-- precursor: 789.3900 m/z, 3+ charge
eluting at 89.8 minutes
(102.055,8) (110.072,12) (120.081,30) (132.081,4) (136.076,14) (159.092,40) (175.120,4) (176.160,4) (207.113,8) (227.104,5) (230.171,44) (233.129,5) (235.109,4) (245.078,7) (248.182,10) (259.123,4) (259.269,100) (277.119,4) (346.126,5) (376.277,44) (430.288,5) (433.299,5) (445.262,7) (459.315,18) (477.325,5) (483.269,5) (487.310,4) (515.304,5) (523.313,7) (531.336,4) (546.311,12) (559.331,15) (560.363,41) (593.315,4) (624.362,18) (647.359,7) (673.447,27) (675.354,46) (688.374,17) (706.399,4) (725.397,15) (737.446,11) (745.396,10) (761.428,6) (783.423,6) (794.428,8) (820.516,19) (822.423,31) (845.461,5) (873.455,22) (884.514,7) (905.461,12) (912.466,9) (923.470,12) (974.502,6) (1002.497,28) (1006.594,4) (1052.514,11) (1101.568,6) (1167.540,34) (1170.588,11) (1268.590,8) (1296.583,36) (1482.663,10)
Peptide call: [+229.1629]-GSATEFTEDEWFITM[+15.9949]K[+229.1629]
Reliability: almost certain
Mods: a TMT 6/10/11-plex tag on the N-terminus, oxidation on M15 and a TMT 6/10/11-plex tag on K16
Chemical formula: C101[13C]8H162N20[15N]2O34S
Calculated monoisotopic mass: 2365.1554 Da
Matched intensity: 59%
Bond coverage: 13 of 15
Species: Bacillus subtilis
Observed mass: 2365.148 Da
Order not shown by the fragments: G1-A3
Ions assigned: 102.055 [immonium E]; 120.081 [immonium F]; 159.092 [immonium W]; 230.171 [tag ion]; 346.126 [int(TED)]; 376.277 [y1]; 445.262 [b3]; 459.315 [y2-CH4SO]; 523.313 [y2]; 546.311 [b4]; 560.363 [y3-CH4SO]; 624.362 [y3]; 647.359 [a5]; 673.447 [y4-CH4SO]; 675.354 [b5]; 737.446 [y4]; 794.428 [a6]; 820.516 [y5-CH4SO]; 822.423 [b6]; 884.514 [y5]; 905.461 [b7-H2O]; 923.470 [b7]; 1006.594 [y6-CH4SO]; 1052.514 [b8]; 1167.540 [b9]; 1268.590 [a10]; 1296.583 [b10]; 1482.663 [b11]

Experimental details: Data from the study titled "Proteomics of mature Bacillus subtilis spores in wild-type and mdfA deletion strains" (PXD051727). Sample from Bacillus subtilis PY79. Digestion was done with trypsin. Spectra were acquired on Orbitrap Fusion.